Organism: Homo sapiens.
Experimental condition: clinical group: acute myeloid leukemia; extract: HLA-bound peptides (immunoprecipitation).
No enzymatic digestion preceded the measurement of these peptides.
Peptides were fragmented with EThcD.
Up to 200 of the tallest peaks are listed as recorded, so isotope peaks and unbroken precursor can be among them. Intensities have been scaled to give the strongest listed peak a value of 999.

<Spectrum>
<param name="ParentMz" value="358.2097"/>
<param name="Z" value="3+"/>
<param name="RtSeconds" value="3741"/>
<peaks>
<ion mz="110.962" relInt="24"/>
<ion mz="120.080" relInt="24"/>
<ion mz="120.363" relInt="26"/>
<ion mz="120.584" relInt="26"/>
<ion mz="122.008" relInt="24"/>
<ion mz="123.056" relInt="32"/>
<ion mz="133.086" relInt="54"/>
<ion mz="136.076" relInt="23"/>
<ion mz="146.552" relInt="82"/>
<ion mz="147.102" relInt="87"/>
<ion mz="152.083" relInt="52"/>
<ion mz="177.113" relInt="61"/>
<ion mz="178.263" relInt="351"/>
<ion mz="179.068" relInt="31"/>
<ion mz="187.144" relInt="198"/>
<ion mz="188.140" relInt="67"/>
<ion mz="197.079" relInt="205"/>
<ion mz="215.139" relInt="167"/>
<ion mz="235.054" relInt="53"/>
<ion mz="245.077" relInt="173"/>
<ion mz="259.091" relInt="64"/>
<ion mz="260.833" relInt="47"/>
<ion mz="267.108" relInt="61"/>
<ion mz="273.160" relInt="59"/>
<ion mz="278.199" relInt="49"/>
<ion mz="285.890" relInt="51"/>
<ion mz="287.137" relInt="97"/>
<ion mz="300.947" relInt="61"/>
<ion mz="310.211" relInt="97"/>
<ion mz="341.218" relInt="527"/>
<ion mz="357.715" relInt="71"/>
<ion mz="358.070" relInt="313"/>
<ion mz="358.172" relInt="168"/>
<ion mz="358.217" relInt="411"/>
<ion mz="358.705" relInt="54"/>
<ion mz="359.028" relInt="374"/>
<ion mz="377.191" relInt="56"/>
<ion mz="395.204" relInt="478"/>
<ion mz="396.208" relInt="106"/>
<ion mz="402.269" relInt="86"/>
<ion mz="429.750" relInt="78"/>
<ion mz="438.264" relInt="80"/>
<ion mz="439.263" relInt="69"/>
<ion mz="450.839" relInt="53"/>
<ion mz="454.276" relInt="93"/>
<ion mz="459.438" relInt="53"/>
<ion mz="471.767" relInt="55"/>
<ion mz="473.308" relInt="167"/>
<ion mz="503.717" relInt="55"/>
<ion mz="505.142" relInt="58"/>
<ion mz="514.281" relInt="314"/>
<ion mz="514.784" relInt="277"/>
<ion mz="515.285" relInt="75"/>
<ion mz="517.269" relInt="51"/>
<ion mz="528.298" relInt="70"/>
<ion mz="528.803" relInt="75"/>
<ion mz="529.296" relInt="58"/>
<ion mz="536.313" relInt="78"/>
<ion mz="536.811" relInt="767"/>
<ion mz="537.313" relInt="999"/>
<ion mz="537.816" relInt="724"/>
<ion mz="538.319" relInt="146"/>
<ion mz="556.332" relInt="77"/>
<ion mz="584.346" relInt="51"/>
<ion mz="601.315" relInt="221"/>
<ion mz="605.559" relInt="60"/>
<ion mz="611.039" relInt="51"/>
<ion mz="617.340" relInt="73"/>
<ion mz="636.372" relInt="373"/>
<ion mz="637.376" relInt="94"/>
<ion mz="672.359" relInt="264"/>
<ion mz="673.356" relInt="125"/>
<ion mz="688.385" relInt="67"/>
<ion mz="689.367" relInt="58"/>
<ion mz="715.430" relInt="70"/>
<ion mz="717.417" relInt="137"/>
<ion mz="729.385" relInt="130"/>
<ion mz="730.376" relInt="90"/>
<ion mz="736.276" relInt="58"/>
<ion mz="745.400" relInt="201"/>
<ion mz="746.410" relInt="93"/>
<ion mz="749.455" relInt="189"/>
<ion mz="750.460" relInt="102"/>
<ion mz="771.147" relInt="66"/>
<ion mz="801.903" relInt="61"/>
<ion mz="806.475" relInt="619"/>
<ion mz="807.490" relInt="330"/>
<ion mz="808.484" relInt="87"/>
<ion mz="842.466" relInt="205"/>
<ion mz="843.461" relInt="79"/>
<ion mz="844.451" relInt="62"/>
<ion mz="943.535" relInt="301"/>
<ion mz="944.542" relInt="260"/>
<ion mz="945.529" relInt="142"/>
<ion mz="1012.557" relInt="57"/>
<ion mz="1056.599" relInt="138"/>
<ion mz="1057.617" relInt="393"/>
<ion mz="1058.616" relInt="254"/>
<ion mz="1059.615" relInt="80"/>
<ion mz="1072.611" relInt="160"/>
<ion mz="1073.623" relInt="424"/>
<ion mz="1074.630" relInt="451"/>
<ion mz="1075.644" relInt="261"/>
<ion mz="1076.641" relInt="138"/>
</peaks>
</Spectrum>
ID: ITLGAYLGHK
Match confidence: almost certain, 99%
Mods: none
Mass error: -0.4 ppm
Bond coverage: 8 of 9
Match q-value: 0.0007
Protein: Apoptosis regulator Bcl-2 (BCL2, P10415)
Taxon: Homo sapiens
Precursor neutral mass: 1071.607 Da
Assignments:
136.076 → immonium Y
187.144 → a2
215.139 → b2
310.211 → b3-H2O
402.269 → c4
429.750 → y8++
439.263 → z4+H
454.276 → y4
473.308 → c5
536.811 → precursor++
537.313 → precursor++ iso1
537.816 → precursor++ iso2
538.319 → precursor++ iso3
601.315 → z5
617.340 → y5
636.372 → c6
637.376 → c6 iso1
672.359 → z6
688.385 → y6
729.385 → z7
745.400 → y7
746.410 → y7 iso1
749.455 → c7
750.460 → c7 iso1
806.475 → c8
842.466 → z8
943.535 → c9
944.542 → c9 iso1
1072.611 → precursor